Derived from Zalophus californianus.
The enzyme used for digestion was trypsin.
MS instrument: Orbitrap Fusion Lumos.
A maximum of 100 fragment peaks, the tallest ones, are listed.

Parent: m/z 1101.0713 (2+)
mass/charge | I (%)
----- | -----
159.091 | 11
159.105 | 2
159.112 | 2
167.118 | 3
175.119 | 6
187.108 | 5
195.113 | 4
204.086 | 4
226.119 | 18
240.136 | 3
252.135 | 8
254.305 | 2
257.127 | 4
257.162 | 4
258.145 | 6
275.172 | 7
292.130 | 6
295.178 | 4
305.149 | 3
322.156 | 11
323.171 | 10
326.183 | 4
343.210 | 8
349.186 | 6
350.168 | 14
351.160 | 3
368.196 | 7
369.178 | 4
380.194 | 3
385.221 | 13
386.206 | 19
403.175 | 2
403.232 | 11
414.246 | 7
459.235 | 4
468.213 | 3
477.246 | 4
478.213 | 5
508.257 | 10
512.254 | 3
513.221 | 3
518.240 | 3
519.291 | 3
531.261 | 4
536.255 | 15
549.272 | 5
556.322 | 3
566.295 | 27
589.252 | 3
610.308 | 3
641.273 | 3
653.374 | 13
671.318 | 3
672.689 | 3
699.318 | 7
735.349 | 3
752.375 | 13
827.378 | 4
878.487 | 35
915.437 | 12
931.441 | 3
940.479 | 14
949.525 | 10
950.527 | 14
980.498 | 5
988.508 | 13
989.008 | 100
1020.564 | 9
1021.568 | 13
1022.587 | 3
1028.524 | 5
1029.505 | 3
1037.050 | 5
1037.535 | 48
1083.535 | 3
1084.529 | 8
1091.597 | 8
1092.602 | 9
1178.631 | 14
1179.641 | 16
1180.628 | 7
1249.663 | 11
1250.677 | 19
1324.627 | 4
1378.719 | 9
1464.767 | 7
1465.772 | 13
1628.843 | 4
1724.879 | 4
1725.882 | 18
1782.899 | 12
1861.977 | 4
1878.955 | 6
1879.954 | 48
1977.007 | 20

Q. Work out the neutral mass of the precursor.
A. Taking the proton mass 1.00728 off the m/z and then multiplying by 2 gives 2200.128 Da.

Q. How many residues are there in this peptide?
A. A total of 24 residues.

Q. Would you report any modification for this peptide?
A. No, there is none to report.

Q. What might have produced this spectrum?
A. AGPPPGPYSQASAAAPQPAAAPAR
Probability: 90%

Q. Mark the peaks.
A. 175.119 [y1], 226.119 [b3], 240.136 [AAP internal], 252.135 [GPP internal], 295.178 [a4], 323.171 [b4], 326.183 [y3-NH3], 343.210 [y3], 349.186 [GPPP internal], 368.196 [AAPQ internal], 414.246 [y4], 459.235 [b6-H2O], 477.246 [b6], 512.254 [PPGPY internal], 556.322 [y6], 653.374 [y7], 878.487 [y9], 949.525 [y10], 988.508 [y21++], 1020.564 [y11], 1028.524 [y22-NH3++], 1091.597 [y12], 1092.602 [y12 iso1], 1178.631 [y13], 1179.641 [y13 iso1], 1249.663 [y14], 1464.767 [y16], 1724.879 [y18], 1878.955 [y20]

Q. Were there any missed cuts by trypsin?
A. None were missed.

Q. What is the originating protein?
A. Rabphilin-3A (RPH3A, A0A6J2BG67), residues 408 to 431.

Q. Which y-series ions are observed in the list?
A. y1, y3, y4, y6, y7, y9, y10, y11, y12, y13, y14, y16, y18, y20 and y21.